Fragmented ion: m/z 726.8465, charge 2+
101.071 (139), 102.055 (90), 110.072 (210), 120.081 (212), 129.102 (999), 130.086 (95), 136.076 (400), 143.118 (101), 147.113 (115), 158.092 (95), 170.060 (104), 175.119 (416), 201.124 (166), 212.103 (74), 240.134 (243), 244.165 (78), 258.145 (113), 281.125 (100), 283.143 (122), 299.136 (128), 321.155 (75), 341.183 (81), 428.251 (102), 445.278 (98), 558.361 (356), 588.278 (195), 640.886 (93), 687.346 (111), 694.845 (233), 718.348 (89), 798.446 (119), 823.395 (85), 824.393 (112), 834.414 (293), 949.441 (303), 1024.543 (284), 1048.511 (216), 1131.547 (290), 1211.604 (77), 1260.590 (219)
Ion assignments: 102.055 imm(E), 120.081 imm(F), 136.076 imm(Y), 158.092 y1-NH3, 175.119 y1, 240.134 b2-H2O, 258.145 b2, 321.155 y2-NH3, 341.183 b3-CH4SO, 588.278 y4, 687.346 y5, 694.845 p-CH4SO^2, 834.414 y6, 949.441 y7, 1048.511 y8, 1131.547 y9-CH4SO, 1260.590 y10-CH4SO
Sequences that fit:
1. KEM[+15.9949]VDFVSYYR - 0.99
Mods: oxidation on M3
Precursor mass error: +2.0 ppm
Share of listed intensity explained: 48%
Protein match: Uncharacterized protein (PTTT1_LOCUS2329, A0A8J9SDG2)
Residues: 86-96
Precursor neutral mass: 1451.678 Da
Order not fixed by the main ion series: K1-E2, S8-Y10

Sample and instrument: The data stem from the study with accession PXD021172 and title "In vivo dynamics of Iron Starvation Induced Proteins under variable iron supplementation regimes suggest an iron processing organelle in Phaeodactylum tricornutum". Source organism: Phaeodactylum tricornutum. Conditions of this sample: material: cells. Enzyme used for proteolysis: trypsin. Instrument of acquisition: Q Exactive Plus.